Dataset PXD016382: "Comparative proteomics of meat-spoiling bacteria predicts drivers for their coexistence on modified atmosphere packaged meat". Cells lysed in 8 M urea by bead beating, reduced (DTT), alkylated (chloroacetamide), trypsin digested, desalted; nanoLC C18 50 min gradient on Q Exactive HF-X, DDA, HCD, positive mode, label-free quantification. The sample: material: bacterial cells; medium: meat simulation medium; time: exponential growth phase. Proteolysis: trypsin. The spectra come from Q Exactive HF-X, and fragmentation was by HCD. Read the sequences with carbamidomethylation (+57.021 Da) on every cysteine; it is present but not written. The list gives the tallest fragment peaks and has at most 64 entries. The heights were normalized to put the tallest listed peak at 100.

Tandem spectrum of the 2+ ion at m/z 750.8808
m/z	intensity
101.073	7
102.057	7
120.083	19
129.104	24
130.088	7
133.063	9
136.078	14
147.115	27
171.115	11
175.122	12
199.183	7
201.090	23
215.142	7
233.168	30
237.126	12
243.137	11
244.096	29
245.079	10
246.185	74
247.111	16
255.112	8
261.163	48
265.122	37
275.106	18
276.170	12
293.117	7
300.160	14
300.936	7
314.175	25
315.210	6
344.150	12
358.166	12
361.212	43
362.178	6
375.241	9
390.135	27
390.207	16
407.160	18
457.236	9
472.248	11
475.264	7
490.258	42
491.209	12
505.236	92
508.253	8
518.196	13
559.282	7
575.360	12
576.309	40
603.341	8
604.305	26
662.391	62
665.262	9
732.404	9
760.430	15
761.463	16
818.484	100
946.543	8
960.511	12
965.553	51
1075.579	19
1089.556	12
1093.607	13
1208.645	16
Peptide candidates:
- EYDQFGVSSLVTR (prob. 99%)
Molecular formula: C66H101N17O23
Calculated monoisotopic mass: 1499.7256 Da
Matched intensity: 37%
Bonds covered: 10 of 12
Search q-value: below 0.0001
Observed mass: 1499.747 Da
Order taken from the database: E1-Y2, S9-L10
Assignments:
| m/z | ion |
|---|---|
| 101.073 | Imm-Q |
| 102.057 | a_1 |
| 120.083 | Imm-F |
| 136.078 | Imm-Y |
| 175.122 | y_1 |
| 265.122 | a_2 |
| 275.106 | b_2-18 |
| 276.170 | y_2 |
| 293.117 | b_2 |
| 375.241 | y_3 |
| 390.135 | b_3-18 |
| 407.160 | int YDQ |
| 518.196 | b_4-18 |
| 575.360 | y_5 |
| 662.391 | y_6 |
| 665.262 | b_5-18 |
| 761.463 | y_7 |
| 818.484 | y_8 |
| 965.553 | y_9 |
| 1093.607 | y_10 |
| 1208.645 | y_11 |